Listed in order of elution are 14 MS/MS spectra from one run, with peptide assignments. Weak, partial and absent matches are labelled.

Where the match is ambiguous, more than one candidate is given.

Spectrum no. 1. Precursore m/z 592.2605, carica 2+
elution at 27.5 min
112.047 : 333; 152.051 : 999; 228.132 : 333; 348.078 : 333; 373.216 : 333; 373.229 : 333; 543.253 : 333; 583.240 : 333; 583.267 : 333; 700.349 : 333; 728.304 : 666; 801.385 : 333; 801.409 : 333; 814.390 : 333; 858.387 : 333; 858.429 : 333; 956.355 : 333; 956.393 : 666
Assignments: 373.216 [y3] | 728.304 [y6] | 956.393 [y10] | 228.132 [b3] | 543.253 [b8] | 801.385 [y9-H3PO4]
Hits:
1) VGAGGGGSTS[Phospho]PTR (confidence 60%)
2) VGAGGGGS[Phospho]TSPTR (confidence 15%)
3) VGAGGGGST[Phospho]SPTR (confidence 10%)
The peaks do not settle the modification site.
Precursor neutral mass: 1182.506 Da

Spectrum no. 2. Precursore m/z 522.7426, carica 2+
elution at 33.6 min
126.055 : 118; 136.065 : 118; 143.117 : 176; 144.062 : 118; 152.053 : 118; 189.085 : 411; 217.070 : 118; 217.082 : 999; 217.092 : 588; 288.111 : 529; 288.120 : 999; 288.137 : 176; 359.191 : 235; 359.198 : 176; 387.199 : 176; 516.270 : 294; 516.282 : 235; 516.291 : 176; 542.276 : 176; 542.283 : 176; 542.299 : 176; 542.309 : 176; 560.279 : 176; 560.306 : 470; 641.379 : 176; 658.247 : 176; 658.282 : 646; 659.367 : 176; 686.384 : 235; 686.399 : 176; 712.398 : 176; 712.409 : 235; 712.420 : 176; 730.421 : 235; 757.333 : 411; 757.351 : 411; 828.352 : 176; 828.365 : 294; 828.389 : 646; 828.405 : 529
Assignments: 658.282 [y6] | 757.351 [y7] | 828.389 [y8] | 217.082 [b2] | 288.120 [b3] | 560.306 [y6-H3PO4] | 189.085 [a2]
Hits:
1) SEAVGSTS[Phospho]VK (confidence 40%)
2) SEAVGS[Phospho]TSVK (confidence 25%)
3) SEAVGST[Phospho]SVK (confidence 20%)
The peaks do not settle the modification site.
Precursor neutral mass: 1043.471 Da

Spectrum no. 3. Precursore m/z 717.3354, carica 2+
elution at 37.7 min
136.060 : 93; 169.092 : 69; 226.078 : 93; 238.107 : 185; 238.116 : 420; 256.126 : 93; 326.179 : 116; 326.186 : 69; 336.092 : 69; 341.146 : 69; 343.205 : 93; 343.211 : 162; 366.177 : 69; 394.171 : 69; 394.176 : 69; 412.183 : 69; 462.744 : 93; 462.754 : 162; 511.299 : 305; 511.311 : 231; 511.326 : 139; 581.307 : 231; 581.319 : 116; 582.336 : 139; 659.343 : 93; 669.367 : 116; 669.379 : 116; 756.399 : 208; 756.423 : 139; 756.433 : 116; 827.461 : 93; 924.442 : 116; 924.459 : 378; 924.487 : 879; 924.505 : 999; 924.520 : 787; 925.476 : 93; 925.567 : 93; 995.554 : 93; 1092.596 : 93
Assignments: 343.211 [y3] | 511.299 [y5] | 582.336 [y6] | 669.367 [y7] | 756.399 [y8] | 924.487 [y10] | 462.744 [y10^2+] | 326.179 [y3-NH3] | 581.307 [y13-H3PO4^2+] | 341.146 [b4-H3PO4] | 412.183 [b5-H3PO4] | 336.092 [int. S[Phospho]PA]
Hits:
1) SSS[Phospho]PAPASSAPAPAR (confidence 90%)
Mods: phosphorylation on S3 | Precursor error: +15.0 ppm | Precursor neutral mass: 1432.656 Da | Order not fixed by the main ion series: S1-A5, P6-A7, P11-A12, P13-R15

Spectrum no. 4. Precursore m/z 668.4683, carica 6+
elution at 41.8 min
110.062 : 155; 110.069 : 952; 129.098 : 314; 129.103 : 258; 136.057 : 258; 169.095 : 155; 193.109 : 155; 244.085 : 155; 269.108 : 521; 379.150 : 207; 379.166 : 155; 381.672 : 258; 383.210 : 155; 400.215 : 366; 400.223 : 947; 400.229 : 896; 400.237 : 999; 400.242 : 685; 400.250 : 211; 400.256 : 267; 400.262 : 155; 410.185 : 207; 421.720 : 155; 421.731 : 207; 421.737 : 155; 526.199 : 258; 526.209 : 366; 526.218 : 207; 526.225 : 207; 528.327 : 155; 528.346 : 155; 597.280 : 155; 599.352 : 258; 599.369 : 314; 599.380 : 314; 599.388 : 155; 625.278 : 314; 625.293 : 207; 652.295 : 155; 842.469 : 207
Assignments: 400.229 [y3] | 528.327 [y4] | 599.369 [y5] | 421.731 [y8^2+] | 269.108 [b2] | 526.209 [b4] | 625.278 [b5] | 381.672 [b6^2+] | 410.185 [b7^2+] | 383.210 [y3-NH3] | 597.280 [a5]
Hits:
1) HMQEVHGVS[Phospho]IQHDSDDERDKEAPAAGEDGADAKPQR (confidence 55%)
2) HMQEVHGVSIQHDS[Phospho]DDERDKEAPAAGEDGADAKPQR (confidence 35%)
The peaks do not settle the modification site.
Precursor neutral mass: 4004.766 Da

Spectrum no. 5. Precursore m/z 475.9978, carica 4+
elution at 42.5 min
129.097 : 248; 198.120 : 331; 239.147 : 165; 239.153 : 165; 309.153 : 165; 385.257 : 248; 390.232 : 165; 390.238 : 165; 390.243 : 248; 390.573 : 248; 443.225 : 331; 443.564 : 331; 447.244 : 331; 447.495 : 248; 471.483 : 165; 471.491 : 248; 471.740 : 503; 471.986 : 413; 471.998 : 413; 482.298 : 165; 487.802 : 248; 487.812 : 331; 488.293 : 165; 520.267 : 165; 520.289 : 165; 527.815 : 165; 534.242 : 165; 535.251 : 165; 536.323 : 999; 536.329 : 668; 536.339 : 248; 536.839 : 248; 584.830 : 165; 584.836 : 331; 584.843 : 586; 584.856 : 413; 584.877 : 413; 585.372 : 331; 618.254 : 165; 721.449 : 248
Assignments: 385.257 [y3] | 721.449 [y7] | 487.802 [y9^2+] | 536.323 [y10^2+] | 584.856 [y11^2+] | 390.238 [y11^3+] | 527.815 [y10-NH3^2+] | 239.153 [b2-H2O] | 534.242 [b4-H2O] | 471.491 [parent-H2O^4+] | 471.740 [parent-NH3^4+] | 471.986 [parent-NH3^4+ isotope]
Hits:
1) QKS[Phospho]KT[Phospho]PPPRPAAPPLR (confidence 90%)
Mods: phosphorylation on S3 and phosphorylation on T5 | Precursor error: +7.1 ppm | Precursor neutral mass: 1899.962 Da | Order not fixed by the main ion series: Q1-T5, P8-R9, P10-P13, P14-R16

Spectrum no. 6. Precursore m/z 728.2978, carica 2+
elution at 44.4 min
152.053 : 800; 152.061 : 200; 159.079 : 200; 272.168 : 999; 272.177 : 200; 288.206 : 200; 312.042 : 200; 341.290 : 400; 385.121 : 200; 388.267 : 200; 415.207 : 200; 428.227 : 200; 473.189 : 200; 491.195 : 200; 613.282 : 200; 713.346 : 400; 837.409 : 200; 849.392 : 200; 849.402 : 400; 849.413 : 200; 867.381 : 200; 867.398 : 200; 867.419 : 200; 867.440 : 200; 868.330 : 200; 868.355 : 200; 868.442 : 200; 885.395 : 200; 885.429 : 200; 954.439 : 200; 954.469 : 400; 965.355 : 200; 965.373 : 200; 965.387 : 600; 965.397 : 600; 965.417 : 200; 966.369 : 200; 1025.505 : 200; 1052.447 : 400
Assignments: 272.168 [y2] | 868.330 [y8] | 965.387 [y9] | 491.195 [b6] | 428.227 [y4-H3PO4] | 713.346 [y7-H3PO4] | 867.419 [y9-H3PO4] | 954.439 [y10-H3PO4] | 473.189 [b6-H2O]
Hits:
1) MGGSASPGGPMSS[Phospho]PR (confidence 85%)
2) MGGSASPGGPMS[Phospho]SPR (confidence 5%)
The peaks do not settle the modification site.
Mods: phosphorylation on S13 | Precursor error: +8.7 ppm | Precursor neutral mass: 1454.581 Da | Order not fixed by the main ion series: M1-S6, G8-S13, P14-R15

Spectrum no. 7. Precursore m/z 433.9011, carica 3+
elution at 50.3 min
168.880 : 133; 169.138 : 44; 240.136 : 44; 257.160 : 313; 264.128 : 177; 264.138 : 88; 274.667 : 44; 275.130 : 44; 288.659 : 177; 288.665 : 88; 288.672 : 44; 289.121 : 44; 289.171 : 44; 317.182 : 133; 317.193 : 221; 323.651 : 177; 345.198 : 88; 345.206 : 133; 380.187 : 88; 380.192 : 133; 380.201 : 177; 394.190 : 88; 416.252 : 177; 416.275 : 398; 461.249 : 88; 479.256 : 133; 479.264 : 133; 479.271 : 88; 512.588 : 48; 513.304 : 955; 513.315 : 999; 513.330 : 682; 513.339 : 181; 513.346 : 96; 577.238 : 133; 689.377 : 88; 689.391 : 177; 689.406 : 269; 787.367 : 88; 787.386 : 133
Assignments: 317.193 [y3] | 513.315 [y5] | 257.160 [y5^2+] | 577.238 [b5] | 289.121 [b5^2+] | 787.367 [b7] | 394.190 [b7^2+] | 479.264 [b5-H3PO4] | 240.136 [b5-H3PO4^2+] | 288.659 [b6-H3PO4^2+] | 689.406 [b7-H3PO4] | 345.206 [b7-H3PO4^2+]
Hits:
1) SKS[Phospho]PPPLPVAAR (confidence 70%)
2) S[Phospho]KSPPPLPVAAR (confidence 15%)
The peaks do not settle the modification site.
Precursor neutral mass: 1298.681 Da

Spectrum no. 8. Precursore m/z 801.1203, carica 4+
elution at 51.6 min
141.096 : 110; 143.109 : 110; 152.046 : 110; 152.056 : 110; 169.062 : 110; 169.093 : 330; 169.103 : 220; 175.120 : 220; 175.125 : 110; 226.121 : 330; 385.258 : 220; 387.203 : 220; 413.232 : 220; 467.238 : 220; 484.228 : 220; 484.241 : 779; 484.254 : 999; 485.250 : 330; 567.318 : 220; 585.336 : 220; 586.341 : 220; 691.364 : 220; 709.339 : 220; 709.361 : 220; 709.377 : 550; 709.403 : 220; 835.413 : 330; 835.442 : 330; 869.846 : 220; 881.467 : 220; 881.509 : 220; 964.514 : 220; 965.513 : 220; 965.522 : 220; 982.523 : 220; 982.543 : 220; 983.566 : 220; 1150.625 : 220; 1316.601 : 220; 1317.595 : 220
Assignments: 175.120 [y1] | 387.203 [y3] | 484.254 [y4] | 709.361 [y6] | 585.336 [b6] | 881.467 [b10] | 982.523 [b11] | 1150.625 [b13] | 691.364 [y6-H2O] | 835.413 [y8-H3PO4] | 567.318 [b6-H2O] | 964.514 [b11-H2O] | 965.513 [b11-NH3] | 965.522 [b11-H2O isotope]
Hits:
1) KGQVATPAAGTPAVGGT[Phospho]PQPGSEEGS[Phospho]PQPPDR (confidence 60%)
2) KGQVATPAAGTPAVGGTPQPGS[Phospho]EEGS[Phospho]PQPPDR (confidence 25%)
The peaks do not settle the modification site.
Precursor neutral mass: 3200.452 Da

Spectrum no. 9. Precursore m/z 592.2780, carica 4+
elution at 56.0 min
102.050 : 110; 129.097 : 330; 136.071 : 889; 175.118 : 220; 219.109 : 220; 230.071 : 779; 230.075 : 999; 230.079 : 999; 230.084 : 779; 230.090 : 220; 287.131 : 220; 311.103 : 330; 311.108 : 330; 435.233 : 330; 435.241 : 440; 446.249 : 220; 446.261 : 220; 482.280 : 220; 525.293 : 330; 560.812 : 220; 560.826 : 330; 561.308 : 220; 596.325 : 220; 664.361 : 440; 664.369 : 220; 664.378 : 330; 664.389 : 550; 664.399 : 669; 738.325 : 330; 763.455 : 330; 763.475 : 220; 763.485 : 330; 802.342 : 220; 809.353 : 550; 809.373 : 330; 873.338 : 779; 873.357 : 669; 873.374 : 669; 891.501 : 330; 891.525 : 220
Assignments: 175.118 [y1] | 435.233 [y3] | 664.378 [y5] | 763.455 [y6] | 891.501 [y8] | 446.261 [y8^2+] | 525.293 [y10^2+] | 560.812 [y11^2+] | 596.325 [y12^2+]
Hits:
1) LLM[Oxidation]NS[Phospho]M[Oxidation]EDEAASAGAVTKPYR (confidence 90%)
Mods: oxidation on M3, phosphorylation on S5 and oxidation on M6 | Precursor error: +21.0 ppm | Precursor neutral mass: 2365.083 Da | Order not fixed by the main ion series: L1-E9, S12-A13, G14-A15, T17-K18, P19-Y20

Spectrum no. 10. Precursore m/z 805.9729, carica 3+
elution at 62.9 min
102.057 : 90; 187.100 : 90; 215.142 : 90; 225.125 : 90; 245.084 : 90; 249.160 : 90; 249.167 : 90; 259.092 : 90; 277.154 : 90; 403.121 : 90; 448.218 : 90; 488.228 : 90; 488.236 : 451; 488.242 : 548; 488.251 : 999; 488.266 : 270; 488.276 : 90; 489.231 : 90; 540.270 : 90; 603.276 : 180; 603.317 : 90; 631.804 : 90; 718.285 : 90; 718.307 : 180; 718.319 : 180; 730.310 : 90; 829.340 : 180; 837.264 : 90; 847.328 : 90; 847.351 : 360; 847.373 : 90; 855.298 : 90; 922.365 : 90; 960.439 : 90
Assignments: 488.242 [y4] | 603.276 [y5] | 718.307 [y6] | 847.351 [y7] | 960.439 [y8] | 277.154 [b2] | 187.100 [y3-H2O^2+] | 829.340 [y7-H2O] | 249.160 [a2] | 102.057 [imm E]
Hits:
1) IYEVS[Phospho]DS[Phospho]EDEELEDDPSER (confidence 75%)
2) IY[Phospho]EVS[Phospho]DSEDEELEDDPSER (confidence 10%)
3) IY[Phospho]EVSDS[Phospho]EDEELEDDPSER (confidence 5%)
The peaks do not settle the modification site.
Precursor neutral mass: 2414.897 Da

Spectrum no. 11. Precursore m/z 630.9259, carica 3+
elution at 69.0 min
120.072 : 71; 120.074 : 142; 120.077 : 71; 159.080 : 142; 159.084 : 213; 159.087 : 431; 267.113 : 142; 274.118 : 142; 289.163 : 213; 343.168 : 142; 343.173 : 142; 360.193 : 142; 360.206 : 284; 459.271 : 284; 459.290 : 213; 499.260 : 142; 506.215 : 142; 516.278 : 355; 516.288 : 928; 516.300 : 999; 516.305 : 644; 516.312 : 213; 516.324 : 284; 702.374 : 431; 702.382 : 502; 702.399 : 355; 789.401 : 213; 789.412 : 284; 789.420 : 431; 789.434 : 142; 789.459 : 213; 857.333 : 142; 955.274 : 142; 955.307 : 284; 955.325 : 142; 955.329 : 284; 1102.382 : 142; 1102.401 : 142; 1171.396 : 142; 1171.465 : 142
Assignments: 289.163 [y2] | 360.193 [y3] | 459.271 [y4] | 516.288 [y5] | 702.374 [y6] | 789.401 [y7] | 267.113 [b2] | 955.274 [b8] | 343.173 [y3-NH3] | 499.260 [y5-NH3] | 1171.396 [b10-H2O]
Hits:
1) HETSS[Phospho]MSDFSWGVANR (confidence 30%)
2) HETSSMS[Phospho]DFSWGVANR (confidence 25%)
3) HETS[Phospho]SMSDFSWGVANR (confidence 20%)
4) HET[Phospho]SSMSDFSWGVANR (confidence 20%)
The peaks do not settle the modification site.
Precursor neutral mass: 1889.756 Da

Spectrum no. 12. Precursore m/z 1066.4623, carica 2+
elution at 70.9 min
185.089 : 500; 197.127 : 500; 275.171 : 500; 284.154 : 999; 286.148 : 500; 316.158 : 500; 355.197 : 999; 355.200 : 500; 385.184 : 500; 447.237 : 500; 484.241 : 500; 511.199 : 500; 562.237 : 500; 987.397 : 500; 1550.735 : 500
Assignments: 275.171 [y3] | 185.089 [b2] | 355.197 [b4] | 484.241 [b5] | 562.237 [int. PFAMD]
Hits:
1) SPVAEPFAMDVES[Phospho]QSSDGAK (confidence 20%)
2) SPVAEPFAMDVESQS[Phospho]SDGAK (confidence 20%)
3) SPVAEPFAMDVESQSS[Phospho]DGAK (confidence 15%)
4) none of these (confidence 45%)
The peaks do not settle the modification site.
Precursor neutral mass: 2130.910 Da

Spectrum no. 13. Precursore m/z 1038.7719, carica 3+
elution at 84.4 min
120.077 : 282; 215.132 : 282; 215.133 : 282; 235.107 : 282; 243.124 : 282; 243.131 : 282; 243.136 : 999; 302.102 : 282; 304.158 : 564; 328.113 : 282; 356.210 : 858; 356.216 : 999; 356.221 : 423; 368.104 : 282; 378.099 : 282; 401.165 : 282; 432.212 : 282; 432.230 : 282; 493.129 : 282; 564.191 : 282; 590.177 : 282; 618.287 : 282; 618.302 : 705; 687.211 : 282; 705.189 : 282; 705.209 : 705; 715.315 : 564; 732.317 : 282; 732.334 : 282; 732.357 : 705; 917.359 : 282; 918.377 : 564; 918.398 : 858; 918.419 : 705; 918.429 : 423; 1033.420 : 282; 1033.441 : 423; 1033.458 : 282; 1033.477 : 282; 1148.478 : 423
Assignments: 304.158 [y2] | 432.212 [y3] | 618.302 [y4] | 732.334 [y5] | 918.398 [y7] | 1033.441 [y8] | 1148.478 [y9] | 243.136 [b2] | 356.216 [b3] | 715.315 [y5-NH3] | 215.133 [a2] | 328.113 [int. PDD] | 401.165 [int. VDAD]
Hits:
1) ELLMPDDM[Oxidation]DDLVDADDFDDGENWQER (confidence 55%)
2) ELLM[Oxidation]PDDMDDLVDADDFDDGENWQER (confidence 35%)
The peaks do not settle the modification site.
Precursor neutral mass: 3113.294 Da

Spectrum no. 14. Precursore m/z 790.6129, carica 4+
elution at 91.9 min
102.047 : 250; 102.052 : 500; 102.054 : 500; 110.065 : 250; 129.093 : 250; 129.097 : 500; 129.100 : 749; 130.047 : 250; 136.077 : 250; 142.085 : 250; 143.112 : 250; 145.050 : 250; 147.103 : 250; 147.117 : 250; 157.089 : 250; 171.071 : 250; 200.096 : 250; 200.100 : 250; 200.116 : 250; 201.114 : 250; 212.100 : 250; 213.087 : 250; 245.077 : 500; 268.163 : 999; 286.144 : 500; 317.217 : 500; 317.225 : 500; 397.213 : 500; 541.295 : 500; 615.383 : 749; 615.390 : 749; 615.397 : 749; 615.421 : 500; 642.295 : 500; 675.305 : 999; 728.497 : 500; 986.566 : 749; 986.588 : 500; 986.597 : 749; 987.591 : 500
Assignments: 317.217 [y3] | 615.383 [y6] | 986.566 [y9] | 286.144 [b3] | 129.100 [a2] | 102.054 [imm E] | 136.077 [imm Y]
Hits:
1) GVETGSEPGLEY[Phospho]DADSEDELEELAQVVAK (confidence 45%)
2) GVETGS[Phospho]EPGLEYDADSEDELEELAQVVAK (confidence 5%)
3) none of these (confidence 50%)
The peaks do not settle the modification site.
Precursor neutral mass: 3158.422 Da

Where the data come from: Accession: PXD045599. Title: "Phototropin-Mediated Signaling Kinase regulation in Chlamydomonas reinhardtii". Sample origin: Chlamydomonas reinhardtii. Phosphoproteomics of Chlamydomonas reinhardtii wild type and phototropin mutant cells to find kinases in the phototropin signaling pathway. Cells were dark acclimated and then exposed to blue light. The enzyme used for digestion was trypsin. Measurements were performed with TripleTOF 5600 as the instrument.